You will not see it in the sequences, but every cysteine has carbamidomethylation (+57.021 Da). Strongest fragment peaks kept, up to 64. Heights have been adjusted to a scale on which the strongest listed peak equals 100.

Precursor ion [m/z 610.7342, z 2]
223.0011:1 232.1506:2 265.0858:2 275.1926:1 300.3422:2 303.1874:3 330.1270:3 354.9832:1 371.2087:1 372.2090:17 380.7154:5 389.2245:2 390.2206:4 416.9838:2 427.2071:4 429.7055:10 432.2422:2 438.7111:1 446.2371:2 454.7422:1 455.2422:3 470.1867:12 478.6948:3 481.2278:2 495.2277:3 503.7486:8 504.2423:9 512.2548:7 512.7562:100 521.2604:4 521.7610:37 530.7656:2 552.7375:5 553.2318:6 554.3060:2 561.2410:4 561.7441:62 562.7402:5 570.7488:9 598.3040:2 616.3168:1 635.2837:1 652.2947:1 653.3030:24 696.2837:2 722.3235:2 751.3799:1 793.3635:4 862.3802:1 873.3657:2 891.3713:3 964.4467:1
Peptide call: R(+6)S(ph)AS(ph)PER(+6)MD, almost certain, 99%
Chemical formula: C28[13C]12H71N15O22P2S
Monoisotopic mass: 1219.4497 Da
Precursor error: +3.4 ppm
Share of listed intensity explained: 35%
Bonds covered: 4 of 8
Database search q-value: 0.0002
Taxon: Homo sapiens
Neutral mass: 1219.454 Da
Peaks accounted for:
  561.7441 prec-H3PO4++
  653.3030 y5+
  470.1867 b4-H3PO4+
  429.7055 b7-H3PO4++
  427.2071 y3+
  793.3635 y7-H3PO4+
  330.1270 b2+
  495.2277 b8-H3PO4++
  478.6948 b7++
  303.1874 b3-H3PO4+
  722.3235 y6-H3PO4+
  232.1506 b2-H3PO4+
  265.0858 y2+
  389.2245 PER(+6) internal
  696.2837 b6-H3PO4+

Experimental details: The sample is from Homo sapiens. The sample: strain: Jurkat (CD22BBz CAR clone) co-incubated with NALM6; material: cells; time: 15 min co-incubation; extract: phosphopeptides (TiO2 and Fe-NTA enrichment); fraction: high pH fraction 11. Digestion was done with trypsin. MS instrument: Q Exactive HF-X | fragmentation: HCD.